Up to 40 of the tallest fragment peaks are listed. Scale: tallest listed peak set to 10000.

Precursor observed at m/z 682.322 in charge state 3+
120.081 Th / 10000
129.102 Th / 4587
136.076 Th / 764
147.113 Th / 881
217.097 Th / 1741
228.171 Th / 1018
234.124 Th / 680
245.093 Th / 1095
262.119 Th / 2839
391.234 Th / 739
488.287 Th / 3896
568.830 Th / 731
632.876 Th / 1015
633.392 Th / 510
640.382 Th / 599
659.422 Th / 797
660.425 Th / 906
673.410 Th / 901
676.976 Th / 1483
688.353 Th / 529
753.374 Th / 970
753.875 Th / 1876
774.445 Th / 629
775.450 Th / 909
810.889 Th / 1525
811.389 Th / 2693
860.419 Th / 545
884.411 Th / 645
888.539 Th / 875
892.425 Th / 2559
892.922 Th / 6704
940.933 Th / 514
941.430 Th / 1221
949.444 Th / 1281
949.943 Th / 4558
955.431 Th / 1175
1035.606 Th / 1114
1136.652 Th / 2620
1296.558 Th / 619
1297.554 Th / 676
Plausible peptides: {"FNYDMERTKENEPPFK": "99%"}
Chemical formula: C91H133N23O29S | Share of listed intensity explained: 52% | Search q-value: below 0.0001 | Protein: beta-N-acetylhexosaminidase (Amuc_2019, B2UP58)
Fragment annotation: 120.081 F immonium, 129.102 y1-H2O, 136.076 Y immonium, 147.113 y1, 234.124 a2, 245.093 b2-NH3, 262.119 b2, 391.234 y3, 488.287 y4, 753.374 y12^2, 810.889 y13^2, 811.389 y13^2 M+1, 860.419 y7, 892.425 y14^2, 949.444 y15^2, 1296.558 b10-H2O, 1297.554 b10-NH3

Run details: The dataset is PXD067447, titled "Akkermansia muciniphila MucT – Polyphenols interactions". Sample: Akkermansia muciniphila ATCC BAA-835. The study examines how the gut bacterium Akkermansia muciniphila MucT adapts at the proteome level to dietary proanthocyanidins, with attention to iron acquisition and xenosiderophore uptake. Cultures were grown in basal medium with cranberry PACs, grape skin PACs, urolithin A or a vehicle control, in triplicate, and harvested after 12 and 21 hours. Sample conditions: strain: MucT (ATCC BAA-835); material: cells; medium: basal medium; treatment: vehicle control; time: 12 h. Digest: trypsin. The measurements used Orbitrap Exploris 480 as the mass spectrometer and HCD for fragmentation.